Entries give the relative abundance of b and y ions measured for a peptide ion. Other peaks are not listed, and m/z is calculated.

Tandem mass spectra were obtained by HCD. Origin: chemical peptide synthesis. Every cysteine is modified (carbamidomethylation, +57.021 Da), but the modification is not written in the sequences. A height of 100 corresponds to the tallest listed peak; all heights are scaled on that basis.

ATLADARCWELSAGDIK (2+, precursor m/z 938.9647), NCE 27
```text
147.113; 32 [y1+],
173.092; 3 [b2+],
260.197; 100 [y2+],
286.176; 4 [b3+],
357.213; 4 [b4+],
375.224; 7 [y3+],
432.245; 16 [y4+],
472.240; 4 [b5+],
503.282; 18 [y5+],
587.769; 10 [b10++],
590.314; 25 [y6+],
644.311; 6 [b11++],
667.830; 2 [y11++],
687.827; 7 [b12++],
699.378; 6 [b7+],
703.348; 52 [y12++],
703.398; 10 [y7+],
723.346; 3 [b13++],
751.856; 3 [b14++],
760.862; 5 [y13++],
796.380; 2 [y14++],
809.370; 12 [b15++],
832.441; 6 [y8+],
852.922; 5 [y15++],
859.409; 4 [b8+],
865.912; 2 [b16++],
903.446; 3 [y16++],
1018.520; 2 [y9+],
1045.488; 9 [b9+],
1174.531; 27 [b10+],
1178.551; 4 [y10+],
1287.615; 27 [b11+],
1334.652; 3 [y11+],
1374.647; 12 [b12+],
1405.689; 4 [y12+],
1445.684; 13 [b13+],
1502.706; 5 [b14+],
1520.716; 7 [y13+],
1617.733; 77 [b15+],
1730.817; 13 [b16+]
```

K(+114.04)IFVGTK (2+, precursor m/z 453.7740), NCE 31
```text
147.113; 20 [y1+],
248.160; 7 [y2+],
305.182; 42 [y3+],
356.229; 4 [b2+],
404.250; 25 [y4+],
503.298; 7 [b3+],
551.319; 100 [y5+],
602.366; 5 [b4+],
659.388; 2 [b5+],
664.403; 36 [y6+]
```

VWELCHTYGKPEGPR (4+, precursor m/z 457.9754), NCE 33
```text
175.119; 4 [y1+],
272.172; 2 [y2+],
278.148; 57 [y5++],
286.155; 9 [b2+],
329.193; 32 [y3+],
342.195; 2 [y6++],
370.706; 2 [y7++],
381.196; 4 [y10+++],
415.198; 2 [b3+],
434.540; 6 [y11+++],
452.238; 6 [y8++],
458.236; 16 [y4+],
472.235; 5 [y12+++],
502.762; 9 [y9++],
515.249; 6 [y13+++],
555.289; 100 [y5+],
571.291; 18 [y10++],
577.275; 4 [y14+++],
651.306; 17 [y11++],
683.383; 3 [y6+],
707.848; 15 [y12++],
740.405; 13 [y7+],
772.370; 12 [y13++],
903.468; 8 [y8+],
1004.516; 8 [y9+],
1141.575; 2 [y10+]
```

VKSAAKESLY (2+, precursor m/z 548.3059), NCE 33
```text
182.081; 35 [y1+],
228.171; 31 [b2+],
295.165; 11 [y2+],
315.203; 8 [b3+],
386.240; 3 [b4+],
401.227; 3 [b8++],
457.277; 6 [b5+],
457.769; 4 [b9++],
498.772; 43 [y9++],
585.372; 4 [b6+],
639.335; 19 [y5+],
710.372; 20 [y6+],
714.414; 3 [b7+],
781.409; 22 [y7+],
801.446; 11 [b8+],
868.441; 100 [y8+],
914.531; 9 [b9+],
996.536; 6 [y9+]
```

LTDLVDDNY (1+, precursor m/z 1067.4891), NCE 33
```text
215.139; 9 [b2+],
296.124; 3 [y2+],
330.166; 100 [b3+],
443.250; 16 [b4+],
542.318; 3 [b5+]
```

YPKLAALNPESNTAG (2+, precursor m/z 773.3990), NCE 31
```text
147.076; 9 [y2+],
248.124; 17 [y3+],
261.123; 10 [b2+],
362.167; 4 [y4+],
389.218; 15 [b3+],
436.255; 6 [b8++],
449.199; 6 [y5+],
484.782; 6 [b9++],
502.302; 22 [b4+],
549.303; 8 [b10++],
573.340; 25 [b5+],
592.819; 9 [b11++],
644.377; 29 [b6+],
649.841; 9 [b12++],
675.294; 55 [y7+],
691.867; 26 [y14++],
700.364; 25 [b13++],
735.883; 7 [b14++],
757.461; 56 [b7+],
789.337; 9 [y8+],
871.504; 100 [b8+],
968.556; 2 [b9+],
973.458; 2 [y10+],
1097.599; 25 [b10+],
1184.631; 14 [b11+],
1285.675; 2 [y13+],
1298.674; 10 [b12+],
1382.727; 2 [y14+]
```

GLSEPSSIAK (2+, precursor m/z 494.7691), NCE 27
```text
147.113; 2 [y1+],
171.113; 31 [b2+],
218.150; 4 [y2+],
258.145; 10 [b3+],
301.679; 18 [y6++],
331.234; 2 [y3+],
387.187; 3 [b4+],
409.716; 2 [y8++],
418.266; 2 [y4+],
505.298; 3 [y5+],
602.351; 100 [y6+],
731.393; 11 [y7+],
818.425; 70 [y8+]
```

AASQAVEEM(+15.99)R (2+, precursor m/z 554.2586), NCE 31
```text
143.081; 33 [b2+],
175.119; 11 [y1+],
230.114; 9 [b3+],
322.154; 14 [y2+],
340.158; 16 [y5++],
358.172; 12 [b4+],
375.676; 1 [y6++],
429.209; 9 [b5+],
439.705; 1 [y7++],
451.197; 16 [y3+],
483.221; 3 [y8++],
518.740; 1 [y9++],
528.278; 2 [b6+],
580.240; 53 [y4+],
679.308; 63 [y5+],
750.345; 100 [y6+],
878.404; 14 [y7+],
965.436; 19 [y8+]
```

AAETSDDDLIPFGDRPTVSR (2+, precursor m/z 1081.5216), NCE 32
```text
143.081; 6 [b2+],
175.119; 18 [y1+],
262.151; 3 [y2+],
559.320; 33 [y5+],
566.299; 27 [y10++],
622.841; 6 [y11++],
679.383; 100 [y12++],
690.258; 3 [b7+],
715.421; 36 [y6+],
736.896; 70 [y13++],
794.410; 55 [y14++],
805.285; 15 [b8+],
895.439; 3 [y16++],
918.369; 15 [b9+],
945.963; 15 [y17++],
1031.453; 12 [b10+],
1131.591; 18 [y10+],
1603.724; 6 [b15+]
```

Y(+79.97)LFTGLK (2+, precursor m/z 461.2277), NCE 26
```text
147.113; 16 [y1+],
260.197; 3 [y2+],
317.218; 15 [y3+],
357.121; 22 [b2+],
418.266; 30 [y4+],
565.334; 100 [y5+],
678.419; 13 [y6+]
```

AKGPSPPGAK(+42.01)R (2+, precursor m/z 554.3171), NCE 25
```text
175.119; 4 [y1+],
200.139; 53 [b2+],
257.161; 8 [b3+],
334.198; 20 [y6++],
377.714; 2 [y7++],
426.240; 16 [y8++],
441.246; 12 [b5+],
454.751; 47 [y9++],
473.283; 1 [y4+],
518.799; 19 [y10++],
538.298; 2 [b6+],
570.336; 10 [y5+],
667.389; 39 [y6+],
754.421; 8 [y7+],
851.473; 25 [y8+],
908.495; 100 [y9+],
933.515; 5 [b10+]
```

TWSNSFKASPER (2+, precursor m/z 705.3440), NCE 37
```text
175.119; 34 [y1+],
288.134; 46 [b2+],
304.162; 2 [y2+],
344.193; 4 [y6++],
375.166; 6 [b3+],
401.214; 24 [y3+],
461.243; 4 [y8++],
488.246; 39 [y4+],
518.265; 6 [y9++],
559.283; 69 [y5+],
561.781; 17 [y10++],
576.241; 2 [b5+],
618.288; 2 [b11++],
654.820; 7 [y11++],
687.378; 46 [y6+],
834.447; 33 [y7+],
921.479; 35 [y8+],
1035.522; 31 [y9+],
1122.554; 100 [y10+],
1308.633; 3 [y11+]
```

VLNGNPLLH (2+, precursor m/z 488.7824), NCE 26
```text
156.077; 99 [y1+],
213.160; 35 [b2+],
269.161; 9 [y2+],
327.203; 5 [b3+],
382.706; 5 [y7++],
439.248; 10 [y8++],
479.298; 29 [y4+],
498.267; 3 [b5+],
593.341; 7 [y5+],
595.320; 3 [b6+],
650.362; 22 [y6+],
764.405; 100 [y7+],
877.489; 14 [y8+]
```